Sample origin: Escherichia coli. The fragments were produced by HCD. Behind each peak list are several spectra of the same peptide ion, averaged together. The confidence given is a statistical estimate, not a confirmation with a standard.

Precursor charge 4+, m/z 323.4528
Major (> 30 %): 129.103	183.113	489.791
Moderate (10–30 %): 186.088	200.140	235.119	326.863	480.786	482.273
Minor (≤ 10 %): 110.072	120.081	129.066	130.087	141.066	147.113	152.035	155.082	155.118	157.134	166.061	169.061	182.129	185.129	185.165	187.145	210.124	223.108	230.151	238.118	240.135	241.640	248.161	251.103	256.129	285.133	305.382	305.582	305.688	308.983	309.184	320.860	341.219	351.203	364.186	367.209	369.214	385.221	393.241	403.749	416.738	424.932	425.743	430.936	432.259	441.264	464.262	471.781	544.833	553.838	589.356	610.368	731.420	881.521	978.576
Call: LAKPGTIKPHTK
Confidence: 99%
Mods: none
Monoisotopic mass: 1289.7820 Da
Bond coverage: 9 of 11
Assignments: 110.072 is immonium H, 129.103 is y1-H2O+, 130.087 is y1-NH3+, 147.113 is y1+, 157.134 is a2+, 185.129 is b2+, 230.151 is y2-H2O+, 238.118 is internal PGT-H2O, 241.640 is y4++, 248.161 is y2+, 256.129 is internal PGT, 305.688 is y5++, 326.863 is y9+++, 341.219 is b7++, 367.209 is y3-H2O+, 369.214 is internal PGTI, 385.221 is y3+, 393.241 is y11+++, 403.749 is y7-H2O++, 430.936 is p+++, 432.259 is y8-H2O++, 441.264 is y8++, 464.262 is y4-H2O+, 480.786 is y9-H2O++, 482.273 is y4+, 489.791 is y9++, 544.833 is y10-H2O++, 553.838 is y10++, 589.356 is y11++, 610.368 is y5+, 881.521 is y8+, 978.576 is y9+